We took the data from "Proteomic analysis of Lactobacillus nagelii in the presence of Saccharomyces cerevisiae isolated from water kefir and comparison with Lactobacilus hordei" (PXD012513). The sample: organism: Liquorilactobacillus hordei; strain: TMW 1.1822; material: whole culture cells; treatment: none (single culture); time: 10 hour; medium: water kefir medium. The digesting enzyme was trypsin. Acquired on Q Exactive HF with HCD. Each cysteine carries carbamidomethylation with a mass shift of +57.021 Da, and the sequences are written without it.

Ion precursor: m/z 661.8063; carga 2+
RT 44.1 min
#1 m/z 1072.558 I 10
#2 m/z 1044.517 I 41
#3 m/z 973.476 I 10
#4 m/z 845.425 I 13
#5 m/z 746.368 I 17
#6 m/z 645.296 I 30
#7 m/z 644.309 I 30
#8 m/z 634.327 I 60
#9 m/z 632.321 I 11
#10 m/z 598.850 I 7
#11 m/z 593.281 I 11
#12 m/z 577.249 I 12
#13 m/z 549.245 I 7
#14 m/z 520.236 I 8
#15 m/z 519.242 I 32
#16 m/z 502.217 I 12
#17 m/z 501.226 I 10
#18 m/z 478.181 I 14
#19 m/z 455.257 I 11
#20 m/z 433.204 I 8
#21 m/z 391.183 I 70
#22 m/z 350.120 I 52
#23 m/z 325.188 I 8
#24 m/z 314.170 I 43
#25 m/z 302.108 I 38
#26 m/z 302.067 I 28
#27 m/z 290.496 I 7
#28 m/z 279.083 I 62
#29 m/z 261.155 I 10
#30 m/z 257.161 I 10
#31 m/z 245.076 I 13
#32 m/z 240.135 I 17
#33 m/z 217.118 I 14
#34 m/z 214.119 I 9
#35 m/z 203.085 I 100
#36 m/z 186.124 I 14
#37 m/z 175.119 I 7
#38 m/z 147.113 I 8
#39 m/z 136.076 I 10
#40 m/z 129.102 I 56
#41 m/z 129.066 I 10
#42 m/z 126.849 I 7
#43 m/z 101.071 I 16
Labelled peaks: 391.183 y(3) +KED, 519.242 y(4) +Q, 632.321 y(5) +I, 746.368 y(6) +N, 845.425 y(7) +V, 973.476 y(8) +Q, 1044.517 y(9) +A, 279.083 b(2) +M[Oxidation]M, 350.120 b(3) +A, 478.181 b(4) +Q, 577.249 b(5) +V, 245.076 y(2)-H2O, 501.226 y(4)-H2O, 502.217 y(4)-NH3, 101.071 Imm-Q
Possible peptides:
- M[Oxidation]MAQVNIQKED, 55%
- MM[Oxidation]AQVNIQKED, 40%